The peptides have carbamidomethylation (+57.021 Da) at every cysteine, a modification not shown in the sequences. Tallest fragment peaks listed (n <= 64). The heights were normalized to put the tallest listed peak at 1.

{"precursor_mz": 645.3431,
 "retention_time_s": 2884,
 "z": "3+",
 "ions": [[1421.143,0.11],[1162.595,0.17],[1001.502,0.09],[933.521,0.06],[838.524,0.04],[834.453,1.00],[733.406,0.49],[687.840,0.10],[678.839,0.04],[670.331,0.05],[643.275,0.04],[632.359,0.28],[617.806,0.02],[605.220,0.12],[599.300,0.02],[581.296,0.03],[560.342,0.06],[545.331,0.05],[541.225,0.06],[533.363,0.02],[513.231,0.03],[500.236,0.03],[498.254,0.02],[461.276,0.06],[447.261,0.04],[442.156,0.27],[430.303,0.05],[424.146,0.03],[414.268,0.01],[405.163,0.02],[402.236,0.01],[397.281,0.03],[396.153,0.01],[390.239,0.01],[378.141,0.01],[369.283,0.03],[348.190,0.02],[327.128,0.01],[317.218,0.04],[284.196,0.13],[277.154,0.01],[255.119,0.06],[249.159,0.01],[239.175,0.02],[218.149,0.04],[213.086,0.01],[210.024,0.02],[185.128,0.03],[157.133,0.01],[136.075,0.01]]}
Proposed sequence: LAVLYPDGGDVTTSDLVAK
Conf.: 99%
Mods: none | Chemical formula: C86H140N20O30 | Monoisotopic mass: 1933.0044 Da | Precursor mass error: +1.6 ppm | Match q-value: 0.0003 | Protein's organism: Clavibacter nebraskensis | Neutral mass: 1933.007 Da | Order not fixed by the main ion series: L1-A2, P6-D7, G8-D10, A18-K19
Explained peaks:
| m/z | ion |
|---|---|
| 136.075 | immonium Y |
| 157.133 | a2 |
| 185.128 | b2 |
| 213.086 | internal PD |
| 218.149 | y2 |
| 249.159 | internal LY-CO |
| 277.154 | internal LY |
| 284.196 | b3 |
| 317.218 | y3 |
| 327.128 | internal PDGG |
| 369.283 | a4 |
| 397.281 | b4 |
| 405.163 | internal TTSD |
| 430.303 | y4 |
| 442.156 | internal PDGGD |
| 447.261 | internal AVLY |
| 541.225 | internal PDGGDV |
| 545.331 | y5 |
| 560.342 | b5 |
| 632.359 | y6 |
| 678.839 | y14-H2O²⁺ |
| 687.840 | y14²⁺ |
| 733.406 | y7 |
| 834.453 | y8 |
| 933.521 | y9 |
| 1001.502 | b10 |
| 1162.595 | y12 |

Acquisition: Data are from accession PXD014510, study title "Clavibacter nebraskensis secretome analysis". Sample: Clavibacter nebraskensis NCPPB 2581. Proteins were proteolysed with trypsin. Acquisition instrument: Q Exactive.